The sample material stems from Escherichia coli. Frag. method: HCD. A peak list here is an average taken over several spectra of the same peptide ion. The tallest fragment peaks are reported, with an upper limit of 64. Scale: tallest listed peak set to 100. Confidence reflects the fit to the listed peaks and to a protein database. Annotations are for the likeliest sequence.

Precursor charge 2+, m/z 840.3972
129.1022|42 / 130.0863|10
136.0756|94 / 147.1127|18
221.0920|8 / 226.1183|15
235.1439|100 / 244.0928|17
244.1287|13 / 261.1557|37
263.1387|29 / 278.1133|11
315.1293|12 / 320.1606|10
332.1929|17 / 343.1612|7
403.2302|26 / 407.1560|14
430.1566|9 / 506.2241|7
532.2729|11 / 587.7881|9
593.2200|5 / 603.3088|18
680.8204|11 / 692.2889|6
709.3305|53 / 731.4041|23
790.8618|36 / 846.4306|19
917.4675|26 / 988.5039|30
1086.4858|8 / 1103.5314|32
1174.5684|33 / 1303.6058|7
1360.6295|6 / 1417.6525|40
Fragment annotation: {"147.11": "y1", "261.16": "y2", "332.19": "y3", "403.23": "y4", "532.27": "y5", "603.31": "y6", "731.40": "y7", "846.43": "y8", "917.47": "y9", "988.50": "y10", "1103.53": "y11", "1174.57": "y12", "587.79": "y12²⁺", "1303.61": "y13", "1360.63": "y14", "680.82": "y14²⁺", "1417.65": "y15", "709.33": "y15²⁺", "790.86": "y16²⁺", "263.14": "b2", "320.16": "b3", "506.22": "b5", "692.29": "b7", "129.10": "y1-H2O", "130.09": "y1-NH3", "244.13": "y2-NH3", "235.14": "a2", "221.09": "internal YG", "244.09": "internal GGE", "278.11": "internal YGG", "315.13": "internal GGEA", "343.16": "internal AEAA", "407.16": "internal YGGE", "136.08": "imm Y"}
Suggested sequence: VYGGEADAADKAEAANK 0.99
PTMs: none
Formula: C70H110N20O28
Calculated mass: 1678.7798 Da
Bonds covered: 16 of 16
Species: Escherichia coli
Residues whose order the peaks leave open: none